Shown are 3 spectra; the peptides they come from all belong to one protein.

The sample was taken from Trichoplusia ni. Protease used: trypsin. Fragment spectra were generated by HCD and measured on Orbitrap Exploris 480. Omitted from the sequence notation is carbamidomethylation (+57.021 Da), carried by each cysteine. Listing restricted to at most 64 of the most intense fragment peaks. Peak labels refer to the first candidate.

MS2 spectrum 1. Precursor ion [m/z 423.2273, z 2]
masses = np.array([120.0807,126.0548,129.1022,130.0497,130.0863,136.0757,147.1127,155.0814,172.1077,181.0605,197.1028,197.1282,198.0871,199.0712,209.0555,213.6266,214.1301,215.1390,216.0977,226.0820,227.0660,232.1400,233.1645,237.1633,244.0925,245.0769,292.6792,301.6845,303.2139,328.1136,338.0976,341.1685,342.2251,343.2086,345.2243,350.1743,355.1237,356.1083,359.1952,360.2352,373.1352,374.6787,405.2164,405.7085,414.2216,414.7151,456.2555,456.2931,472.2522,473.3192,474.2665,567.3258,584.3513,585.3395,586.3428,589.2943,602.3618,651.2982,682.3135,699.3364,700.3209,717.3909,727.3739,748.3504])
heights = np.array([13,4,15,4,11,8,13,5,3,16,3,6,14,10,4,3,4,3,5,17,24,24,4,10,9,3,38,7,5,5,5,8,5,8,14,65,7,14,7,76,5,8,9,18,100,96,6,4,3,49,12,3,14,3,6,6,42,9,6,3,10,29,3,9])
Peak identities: y1-H2O (129.1022) | y1-NH3 (130.0863) | y1 (147.1127) | int GR (214.1301) | a2 (216.0977) | b2-H2O (226.0820) | b2-NH3 (227.0660) | y4 2+ (237.1633) | b2 (244.0925) | int DE (245.0769) | y5-H2O 2+ (292.6792) | y5 2+ (301.6845) | y2 (303.2139) | b6-H2O 2+ (341.1685) | y3-H2O (342.2251) | y3-NH3 (343.2086) | b6 2+ (350.1743) | b3-H2O (355.1237) | b3-NH3 (356.1083) | y6 2+ (359.1952) | y3 (360.2352) | b3 (373.1352) | precursor-H2O 2+ (414.2216) | precursor-NH3 2+ (414.7151) | int ELGR (456.2555) | y4-NH3 (456.2931) | y4 (473.3192) | y5-H2O (584.3513) | y5-NH3 (585.3395) | y5 (602.3618) | b6-NH3 (682.3135) | b6 (699.3364) | y6 (717.3909)
Hits:
* QDELGRK	secure

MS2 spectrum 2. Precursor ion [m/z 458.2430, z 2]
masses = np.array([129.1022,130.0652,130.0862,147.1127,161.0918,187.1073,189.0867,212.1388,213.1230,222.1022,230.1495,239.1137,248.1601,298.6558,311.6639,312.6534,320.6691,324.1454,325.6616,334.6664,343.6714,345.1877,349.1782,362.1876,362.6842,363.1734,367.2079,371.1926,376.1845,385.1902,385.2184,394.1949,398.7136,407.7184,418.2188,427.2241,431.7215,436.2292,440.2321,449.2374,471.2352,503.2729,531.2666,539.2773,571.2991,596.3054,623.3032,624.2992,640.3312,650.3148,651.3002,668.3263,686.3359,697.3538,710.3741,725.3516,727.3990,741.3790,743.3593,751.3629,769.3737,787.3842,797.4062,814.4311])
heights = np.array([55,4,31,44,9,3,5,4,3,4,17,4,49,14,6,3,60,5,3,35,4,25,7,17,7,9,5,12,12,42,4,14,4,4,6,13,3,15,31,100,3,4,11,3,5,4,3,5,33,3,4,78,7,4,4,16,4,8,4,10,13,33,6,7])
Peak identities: y1-H2O (129.1022) | y1-NH3 (130.0862) | y1 (147.1127) | a2 (161.0918) | b2 (189.0867) | y2-H2O (230.1495) | int HT (239.1137) | y2 (248.1601) | int WH (324.1454) | b5-H2O 2+ (325.6616) | b5 2+ (334.6664) | b3 (345.1877) | y3-H2O (367.2079) | b6-H2O 2+ (376.1845) | b6 2+ (385.1902) | y3 (385.2184) | y6-H2O 2+ (398.7136) | y6 2+ (407.7184) | precursor-H2O 2+ (449.2374) | a4 (503.2729) | b4 (531.2666) | y4 (571.2991) | a5 (640.3312) | b5-H2O (650.3148) | b5-NH3 (651.3002) | b5 (668.3263) | y5-NH3 (710.3741) | y5 (727.3990) | a6 (741.3790) | b6-H2O (751.3629) | b6 (769.3737) | y6-NH3 (797.4062) | y6 (814.4311)
Hits:
* TSRWHTK	secure

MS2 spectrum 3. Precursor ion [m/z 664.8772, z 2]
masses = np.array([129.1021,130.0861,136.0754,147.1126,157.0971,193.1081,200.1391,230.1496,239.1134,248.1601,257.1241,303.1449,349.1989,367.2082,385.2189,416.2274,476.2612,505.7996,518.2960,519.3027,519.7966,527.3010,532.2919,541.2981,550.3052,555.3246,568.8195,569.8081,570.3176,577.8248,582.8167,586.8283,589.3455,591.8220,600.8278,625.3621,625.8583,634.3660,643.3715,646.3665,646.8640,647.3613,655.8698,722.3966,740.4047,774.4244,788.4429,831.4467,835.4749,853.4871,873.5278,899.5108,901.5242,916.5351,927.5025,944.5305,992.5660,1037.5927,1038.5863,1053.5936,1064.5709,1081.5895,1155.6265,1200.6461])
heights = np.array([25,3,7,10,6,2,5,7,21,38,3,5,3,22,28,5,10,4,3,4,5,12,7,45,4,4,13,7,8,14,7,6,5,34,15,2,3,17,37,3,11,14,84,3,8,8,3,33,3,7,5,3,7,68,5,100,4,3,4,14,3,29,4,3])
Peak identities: a1 (129.1021) | y1-NH3 (130.0861) | imm. Y (136.0754) | y1 (147.1126) | b1 (157.0971) | y2-H2O (230.1496) | int HT (239.1134) | y2 (248.1601) | y3-H2O (367.2082) | y3 (385.2189) | b7 2+ (416.2274) | b3 (476.2612) | b9-H2O 2+ (532.2919) | b9 2+ (541.2981) | y5 (555.3246) | y10-H2O 2+ (577.8248) | b10-H2O 2+ (582.8167) | y10 2+ (586.8283) | b4 (589.3455) | b10 2+ (591.8220) | b5 (646.3665) | precursor-H2O 2+ (655.8698) | y7-H2O (722.3966) | y7 (740.4047) | b6 (774.4244) | b7 (831.4467) | y8-H2O (835.4749) | y8 (853.4871) | a8 (916.5351) | b8-NH3 (927.5025) | b8 (944.5305) | y9-NH3 (992.5660) | a9 (1053.5936) | b9-NH3 (1064.5709) | b9 (1081.5895) | y10-NH3 (1155.6265)
Hits:
* (carb)-IYRIGQGIHTK	probable

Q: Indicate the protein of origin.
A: 60S ribosomal protein L3 (LOC113506956, A0A7E5WYP5).

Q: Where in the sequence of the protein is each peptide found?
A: QDELGRK (138-144), TSRWHTK (232-238), IYRIGQGIHTK (284-294).

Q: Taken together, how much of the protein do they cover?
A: 25 of 414 residues covered (6%).